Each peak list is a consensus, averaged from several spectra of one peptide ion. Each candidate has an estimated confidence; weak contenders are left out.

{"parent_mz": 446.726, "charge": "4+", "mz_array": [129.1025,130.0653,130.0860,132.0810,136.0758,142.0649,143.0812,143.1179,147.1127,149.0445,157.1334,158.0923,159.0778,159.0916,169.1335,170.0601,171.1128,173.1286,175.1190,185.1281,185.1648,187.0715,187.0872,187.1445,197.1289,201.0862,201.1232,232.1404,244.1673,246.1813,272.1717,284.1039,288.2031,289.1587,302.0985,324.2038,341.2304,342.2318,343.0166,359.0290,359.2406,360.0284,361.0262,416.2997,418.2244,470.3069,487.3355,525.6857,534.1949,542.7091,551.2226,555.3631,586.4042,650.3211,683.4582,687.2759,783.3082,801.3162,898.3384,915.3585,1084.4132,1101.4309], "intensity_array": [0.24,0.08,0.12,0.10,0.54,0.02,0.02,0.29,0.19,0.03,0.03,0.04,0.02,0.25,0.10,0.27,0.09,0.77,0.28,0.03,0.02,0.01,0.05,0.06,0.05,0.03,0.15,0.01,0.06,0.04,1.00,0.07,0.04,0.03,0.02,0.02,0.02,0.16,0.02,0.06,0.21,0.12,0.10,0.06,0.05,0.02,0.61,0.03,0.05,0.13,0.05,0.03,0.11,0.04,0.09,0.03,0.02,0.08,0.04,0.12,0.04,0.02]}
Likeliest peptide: WNNNRN(+0.98)GEDPVAIRK
Reliability: 0.60
Next best: WNN(+0.98)NRNGEDPVAIRK [0.10]; WNNN(+0.98)RNGEDPVAIRK [0.10]
The peaks do not settle the modification site.
Peak annotations for the leading candidate:
129.1025	y1-18
130.0860	y1-17
147.1127	y1
159.0916	imm. W
244.1673	y4^2
284.1039	b2-17
302.0985	N(+0.98)GE internal
341.2304	AIR internal
342.2318	y6^2
416.2997	y3
470.3069	y4-17
487.3355	y4
542.7091	b9-17^2
551.2226	b9^2
586.4042	y5
683.4582	y6
783.3082	b6-17
1084.4132	b9-17
1101.4309	b9

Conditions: Material from Escherichia coli was analysed. MS2 fragmentation method: HCD.